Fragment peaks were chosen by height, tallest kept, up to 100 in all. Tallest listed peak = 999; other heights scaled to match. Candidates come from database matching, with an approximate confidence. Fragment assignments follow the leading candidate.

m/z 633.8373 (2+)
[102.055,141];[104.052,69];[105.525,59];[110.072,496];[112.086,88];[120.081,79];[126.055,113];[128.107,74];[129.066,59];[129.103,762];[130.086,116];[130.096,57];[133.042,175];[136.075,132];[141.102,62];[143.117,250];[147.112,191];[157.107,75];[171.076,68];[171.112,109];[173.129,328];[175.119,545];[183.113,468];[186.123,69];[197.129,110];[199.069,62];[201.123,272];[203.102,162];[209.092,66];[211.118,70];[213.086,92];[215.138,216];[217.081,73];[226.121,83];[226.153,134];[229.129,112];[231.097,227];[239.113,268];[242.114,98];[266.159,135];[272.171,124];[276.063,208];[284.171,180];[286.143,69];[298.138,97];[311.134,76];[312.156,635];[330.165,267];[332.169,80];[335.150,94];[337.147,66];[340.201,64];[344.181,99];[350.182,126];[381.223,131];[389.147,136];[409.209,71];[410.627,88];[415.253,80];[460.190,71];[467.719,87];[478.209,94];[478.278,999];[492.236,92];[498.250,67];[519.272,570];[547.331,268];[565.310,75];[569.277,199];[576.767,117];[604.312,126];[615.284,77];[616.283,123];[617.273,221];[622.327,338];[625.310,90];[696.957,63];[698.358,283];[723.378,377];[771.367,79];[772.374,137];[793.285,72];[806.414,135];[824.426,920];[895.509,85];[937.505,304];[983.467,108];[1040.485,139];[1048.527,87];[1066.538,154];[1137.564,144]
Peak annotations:
* 147.112 = y1
* 284.171 = y2
* 381.223 = y3
* 478.278 = y4
* 565.310 = y5
* 622.327 = y6
* 723.378 = y7
* 824.426 = y8
* 937.505 = y9
* 1066.538 = y10
* 201.123 = b2
* 330.165 = b3
* 129.103 = y1-H2O
* 130.086 = y1-NH3
* 266.159 = y2-H2O
* 604.312 = y6-H2O
* 806.414 = y8-H2O
* 1048.527 = y10-H2O
* 183.113 = b2-H2O
* 312.156 = b3-H2O
* 173.129 = a2
* 197.129 = internal-IT-H2O
* 203.102 = internal-TT
* 213.086 = internal-TE-H2O
* 215.138 = internal-IT
* 231.097 = internal-TE
* 242.114 = internal-GSP
* 332.169 = internal-PPH
* 344.181 = internal-TEI
* 102.055 = imm E
* 110.072 = imm H
Matches:
- VTEITTGSPPHK (almost certain)
Modified residues: none; Formula: C55H91N15O19; Cleavages seen: 10 of 11; Residues whose order the peaks leave open: V1-T2

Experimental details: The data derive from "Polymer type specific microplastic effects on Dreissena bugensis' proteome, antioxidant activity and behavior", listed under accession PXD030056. Species of origin: Dreissena rostriformis bugensis. Sample details: material: digestive gland. Digestion of the proteins employed trypsin. The instrument used was Q Exactive HF-X.